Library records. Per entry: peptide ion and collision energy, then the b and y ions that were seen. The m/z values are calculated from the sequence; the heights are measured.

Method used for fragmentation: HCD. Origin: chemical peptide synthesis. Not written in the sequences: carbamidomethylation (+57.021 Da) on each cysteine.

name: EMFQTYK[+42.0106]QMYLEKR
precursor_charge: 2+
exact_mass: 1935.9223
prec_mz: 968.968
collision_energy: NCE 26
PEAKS
{175.12, 9%} <y1>; {261.09, 32%} <b2>; {303.21, 31%} <y2>; {432.26, 29%} <y3>; {536.22, 8%} <b4>; {545.34, 14%} <y4>; {637.27, 15%} <b5>; {701.36, 16%} <y10(2+)>;
{708.40, 48%} <y5>; {765.39, 34%} <y11(2+)>; {838.93, 100%} <y12(2+)>; {839.44, 48%} <y6>; {967.50, 65%} <y7>; {1137.61, 74%} <y8>; {1300.67, 75%} <y9>; {1401.72, 67%} <y10>;
{1529.78, 29%} <y11>

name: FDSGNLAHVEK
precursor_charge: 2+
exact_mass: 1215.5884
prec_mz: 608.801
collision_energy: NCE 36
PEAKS
{147.11, 40%} <y1>; {263.10, 100%} <b2>; {276.16, 31%} <y2>; {350.13, 11%} <b3>; {375.22, 41%} <y3>; {405.73, 5%} <y7(2+)>; {434.24, 11%} <y8(2+)>; {477.75, 10%} <y9(2+)>;
{512.28, 87%} <y4>; {583.32, 80%} <y5>; {696.40, 31%} <y6>; {810.45, 21%} <y7>; {842.38, 9%} <b8>; {867.47, 34%} <y8>; {941.45, 7%} <b9>; {954.50, 79%} <y9>;
{1069.53, 46%} <y10>

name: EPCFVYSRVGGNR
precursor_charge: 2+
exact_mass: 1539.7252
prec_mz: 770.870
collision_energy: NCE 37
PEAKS
{175.12, 32%} <y1>; {346.18, 3%} <y3>; {373.21, 3%} <y7(2+)>; {387.13, 7%} <b3>; {403.20, 12%} <y4>; {454.74, 3%} <y8(2+)>; {502.27, 10%} <y5>; {534.20, 4%} <b4>;
{577.81, 4%} <y10(2+)>; {657.82, 5%} <y11(2+)>; {706.35, 100%} <y12(2+)>; {1366.62, 7%} <b12>

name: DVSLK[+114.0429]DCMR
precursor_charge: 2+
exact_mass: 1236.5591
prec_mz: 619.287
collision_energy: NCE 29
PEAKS
{175.12, 13%} <y1>; {215.10, 34%} <b2>; {302.13, 20%} <b3>; {306.16, 5%} <y2>; {412.18, 28%} <y5(2+)>; {466.19, 22%} <y3>; {468.72, 31%} <y6(2+)>; {512.24, 57%} <y7(2+)>;
{561.77, 4%} <y8(2+)>; {581.22, 72%} <y4>; {657.36, 3%} <b5>; {823.35, 94%} <y5>; {936.44, 32%} <y6>; {1023.47, 100%} <y7>

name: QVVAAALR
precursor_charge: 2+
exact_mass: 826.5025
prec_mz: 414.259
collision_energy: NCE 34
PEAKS
{175.12, 36%} <y1>; {228.13, 8%} <b2>; {288.20, 6%} <y2>; {327.20, 5%} <b3>; {359.24, 17%} <y3>; {430.28, 45%} <y4>; {501.31, 89%} <y5>; {600.38, 100%} <y6>;
{699.45, 8%} <y7>

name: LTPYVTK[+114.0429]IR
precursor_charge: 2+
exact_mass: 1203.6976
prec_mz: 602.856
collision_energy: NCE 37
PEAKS
{175.12, 12%} <y1>; {215.14, 9%} <b2>; {288.20, 6%} <y2>; {495.79, 13%} <y7(2+)>; {530.34, 12%} <y3>; {631.39, 67%} <y4>; {730.46, 100%} <y5>; {893.52, 76%} <y6>;
{990.57, 57%} <y7>

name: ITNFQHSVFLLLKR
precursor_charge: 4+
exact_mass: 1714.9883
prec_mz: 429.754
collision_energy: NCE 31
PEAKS
{175.12, 40%} <y1>; {208.65, 4%} <y3(2+)>; {215.14, 16%} <b2>; {265.19, 17%} <y4(2+)>; {303.21, 32%} <y2>; {321.74, 17%} <y5(2+)>; {371.57, 5%} <y9(3+)>; {395.27, 19%} <y6(2+)>;
{416.30, 84%} <y3>; {463.28, 11%} <y11(3+)>; {488.32, 13%} <y8(2+)>; {501.29, 12%} <y12(3+)>; {529.38, 100%} <y4>; {534.98, 20%} <y13(3+)>; {556.85, 70%} <y9(2+)>; {620.88, 10%} <y10(2+)>;
{642.47, 60%} <y5>; {694.41, 38%} <y11(2+)>; {751.44, 19%} <y12(2+)>; {789.53, 50%} <y6>; {888.60, 17%} <y7>; {975.63, 30%} <y8>; {1074.54, 5%} <b9>; {1112.69, 9%} <y9>

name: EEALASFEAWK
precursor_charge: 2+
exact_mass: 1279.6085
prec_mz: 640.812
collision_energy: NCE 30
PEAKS
{147.11, 8%} <y1>; {259.09, 26%} <b2>; {330.13, 26%} <b3>; {333.19, 20%} <y2>; {404.23, 14%} <y3>; {443.21, 3%} <b4>; {533.27, 8%} <y4>; {680.34, 14%} <y5>;
{767.37, 65%} <y6>; {838.41, 100%} <y7>; {951.49, 24%} <y8>; {1022.53, 31%} <y9>

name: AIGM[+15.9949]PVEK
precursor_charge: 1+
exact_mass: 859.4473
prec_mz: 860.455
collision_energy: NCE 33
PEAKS
{147.11, 1%} <y1>; {185.13, 4%} <b2>; {242.15, 27%} <b3>; {276.16, 17%} <y2>; {375.22, 4%} <y3>; {389.19, 21%} <b4>; {472.28, 100%} <y4>; {486.24, 1%} <b5>;
{585.31, 7%} <b6>; {619.31, 3%} <y5>; {676.33, 12%} <y6>; {714.35, 2%} <b7>